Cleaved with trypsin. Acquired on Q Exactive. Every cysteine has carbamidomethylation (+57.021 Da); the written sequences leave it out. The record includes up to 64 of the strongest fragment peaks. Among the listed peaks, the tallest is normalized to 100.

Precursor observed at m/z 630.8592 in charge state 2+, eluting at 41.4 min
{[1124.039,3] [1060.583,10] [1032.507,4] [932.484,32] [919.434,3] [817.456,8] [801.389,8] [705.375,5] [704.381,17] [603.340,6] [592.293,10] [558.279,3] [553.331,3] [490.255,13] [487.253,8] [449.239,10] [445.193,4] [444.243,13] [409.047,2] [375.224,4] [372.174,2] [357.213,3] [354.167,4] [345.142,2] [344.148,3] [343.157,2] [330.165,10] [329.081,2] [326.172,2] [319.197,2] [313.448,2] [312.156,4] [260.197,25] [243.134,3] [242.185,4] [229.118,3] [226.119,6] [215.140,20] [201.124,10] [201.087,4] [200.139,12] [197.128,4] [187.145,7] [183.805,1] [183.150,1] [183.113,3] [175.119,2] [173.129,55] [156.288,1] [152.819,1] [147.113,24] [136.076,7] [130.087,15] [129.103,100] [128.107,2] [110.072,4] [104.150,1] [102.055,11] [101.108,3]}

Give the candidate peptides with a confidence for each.
SIKDITIDDLK
Assignment confidence: 99%

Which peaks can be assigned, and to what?
- y1, 147.113
- y2, 260.197
- y3, 375.224
- y4, 490.255
- y5, 603.340
- y6, 704.381
- y7, 817.456
- y8, 932.484
- y9, 1060.583
- b2, 201.124
- b4, 444.243
- y1-18, 129.103
- y1-17, 130.087
- y2-18, 242.185
- y3-18, 357.213
- b2-18, 183.113
- a2, 173.129
- int(IT-28), 187.145
- int(IT-18), 197.128
- int(IT), 215.140
- int(DI), 229.118
- int(DIT-18), 312.156
- int(DIT), 330.165
- int(IDD), 344.148
- int(TIDD), 445.193
- K immonium, 101.108
Probably co-isolated: ELEAIIGSETAK (2+, m/z 630.84): b2 243.134, y3 319.197, b3 372.174, y6 592.293, y7 705.375